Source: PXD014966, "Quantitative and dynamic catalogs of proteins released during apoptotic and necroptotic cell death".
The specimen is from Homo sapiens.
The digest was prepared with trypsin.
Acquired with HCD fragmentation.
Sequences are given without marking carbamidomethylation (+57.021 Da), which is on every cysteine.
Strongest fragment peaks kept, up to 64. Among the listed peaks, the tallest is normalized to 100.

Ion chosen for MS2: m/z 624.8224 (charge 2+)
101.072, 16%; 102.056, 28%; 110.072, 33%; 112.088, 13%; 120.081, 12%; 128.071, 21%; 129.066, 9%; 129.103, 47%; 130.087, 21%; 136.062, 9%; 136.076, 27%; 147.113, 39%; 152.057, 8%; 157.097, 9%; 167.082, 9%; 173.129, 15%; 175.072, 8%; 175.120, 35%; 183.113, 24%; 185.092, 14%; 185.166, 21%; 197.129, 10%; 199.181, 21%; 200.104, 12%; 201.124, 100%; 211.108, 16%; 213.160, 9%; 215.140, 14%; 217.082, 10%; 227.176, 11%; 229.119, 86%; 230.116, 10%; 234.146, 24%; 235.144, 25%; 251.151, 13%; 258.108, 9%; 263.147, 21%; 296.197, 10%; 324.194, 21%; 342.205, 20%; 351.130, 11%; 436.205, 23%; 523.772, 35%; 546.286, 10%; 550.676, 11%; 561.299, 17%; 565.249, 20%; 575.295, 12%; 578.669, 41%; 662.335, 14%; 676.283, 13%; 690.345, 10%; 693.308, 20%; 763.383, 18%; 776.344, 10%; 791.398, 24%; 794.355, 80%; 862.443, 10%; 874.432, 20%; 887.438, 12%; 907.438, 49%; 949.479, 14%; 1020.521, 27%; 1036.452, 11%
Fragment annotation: [(101.072, "imm Q"), (102.056, "a(1)"), (129.103, "y(1)-H2O"), (130.087, "y(1)-NH3"), (147.113, "y(1)"), (185.166, "int. VI-CO"), (197.129, "int. LT-H2O"), (199.181, "int. IL-CO"), (201.124, "a(2)"), (211.108, "b(2)-H2O"), (213.160, "int. VI"), (215.140, "int. LT"), (217.082, "int. ES"), (227.176, "int. IL"), (229.119, "b(2)"), (230.116, "int. TQ"), (234.146, "y(2)"), (258.108, "int. QE"), (324.194, "b(3)-H2O"), (342.205, "b(3)"), (436.205, "y(4)"), (565.249, "y(5)"), (676.283, "y(6)-NH3"), (693.308, "y(6)"), (776.344, "y(7)-H2O"), (794.355, "y(7)"), (907.438, "y(8)"), (1020.521, "y(9)")]
Putative IDs:
1. EVILTQESDSK, probability 0.99
Mods: none | Backbone bonds with an ion: 8 of 10 | From protein: TBC1 domain family member 23 (TBC1D23, Q9NUY8) | Organism: Homo sapiens | Observed mass: 1247.630 Da | Order taken from the database: E1-V2, S8-D9